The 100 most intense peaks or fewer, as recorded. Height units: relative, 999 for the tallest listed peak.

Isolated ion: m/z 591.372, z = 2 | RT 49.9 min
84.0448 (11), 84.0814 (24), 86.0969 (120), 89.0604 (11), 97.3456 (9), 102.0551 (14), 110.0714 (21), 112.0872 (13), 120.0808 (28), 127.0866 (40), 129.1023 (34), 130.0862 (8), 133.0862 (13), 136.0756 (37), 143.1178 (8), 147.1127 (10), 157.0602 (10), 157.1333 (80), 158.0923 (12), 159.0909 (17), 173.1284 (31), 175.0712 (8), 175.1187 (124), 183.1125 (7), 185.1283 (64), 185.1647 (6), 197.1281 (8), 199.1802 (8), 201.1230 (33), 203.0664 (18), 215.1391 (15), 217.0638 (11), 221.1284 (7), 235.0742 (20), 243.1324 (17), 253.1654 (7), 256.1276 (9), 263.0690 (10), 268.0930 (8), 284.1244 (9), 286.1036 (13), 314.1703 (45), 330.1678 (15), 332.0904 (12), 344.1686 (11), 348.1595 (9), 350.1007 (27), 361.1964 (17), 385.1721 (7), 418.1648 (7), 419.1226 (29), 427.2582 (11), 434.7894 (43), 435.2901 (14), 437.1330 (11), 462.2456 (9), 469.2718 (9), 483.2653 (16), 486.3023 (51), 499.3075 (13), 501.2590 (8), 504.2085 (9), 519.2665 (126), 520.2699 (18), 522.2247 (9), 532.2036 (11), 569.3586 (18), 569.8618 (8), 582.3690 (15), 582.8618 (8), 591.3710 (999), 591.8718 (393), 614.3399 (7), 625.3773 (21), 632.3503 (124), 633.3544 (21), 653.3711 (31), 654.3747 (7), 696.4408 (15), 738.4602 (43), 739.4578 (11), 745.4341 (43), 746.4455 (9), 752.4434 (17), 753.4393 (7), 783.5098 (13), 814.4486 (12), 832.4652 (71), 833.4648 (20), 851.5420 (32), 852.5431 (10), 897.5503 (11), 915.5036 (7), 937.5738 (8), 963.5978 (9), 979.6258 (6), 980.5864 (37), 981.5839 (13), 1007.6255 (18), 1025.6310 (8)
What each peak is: parent^2 = 591.3710; parent^2+i = 591.8718; y1 = 175.1187; imm. L/I = 86.0969; a2 = 157.1333; b2 = 185.1283; y4 = 486.3023; b3 = 314.1703; y6-NH3 = 738.4602; y7^2 = 434.7894; y8-NH3 = 980.5864; y7-NH3 = 851.5420; y5-NH3 = 625.3773; b9 = 1007.6255; parent-H2O^2 = 582.3690; b6 = 696.4408; imm. E = 102.0551; y7^2+i = 435.2901; imm. R-NH3 = 112.0872; y8^2 = 499.3075; y8-NH3+i = 981.5839; y1-NH3 = 158.0923; imm. E-H2O = 84.0448; b4 = 427.2582; y6-NH3+i = 739.4578; y7-NH3+i = 852.5431; y4-NH3 = 469.2718; parent-NH3^2 = 582.8618; a9 = 979.6258
First choice: ALEILRPLTR (99%)
Modified residues: none
Molecular formula: C53H96N16O14
Cleavages seen: 5 of 9
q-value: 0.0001
Precursor neutral mass: 1180.729 Da
Residues the ladder does not order: A1-L2, L5-R6, P7-T9
Apparently also in the isolation window: SDM[Oxidation]SLIGTWR/2 at m/z 591.28, with b2 = 203.0664; b3 = 350.1007; y2 = 361.1964; b4 = 437.1330; y3 = 462.2456; y4 = 519.2665; y5 = 632.3503; y6 = 745.4341; y7 = 832.4652

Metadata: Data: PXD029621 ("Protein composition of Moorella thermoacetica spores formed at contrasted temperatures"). Organism of origin: Moorella thermoacetica ATCC 39073. Recorded for this sample: strain: ATCC 39073; material: spores; treatment: sporulation at 55 °C; medium: meat liver agar; extract: total spore protein extract. enzyme=trypsin. Which instrument and fragmentation? Exactive Plus and HCD.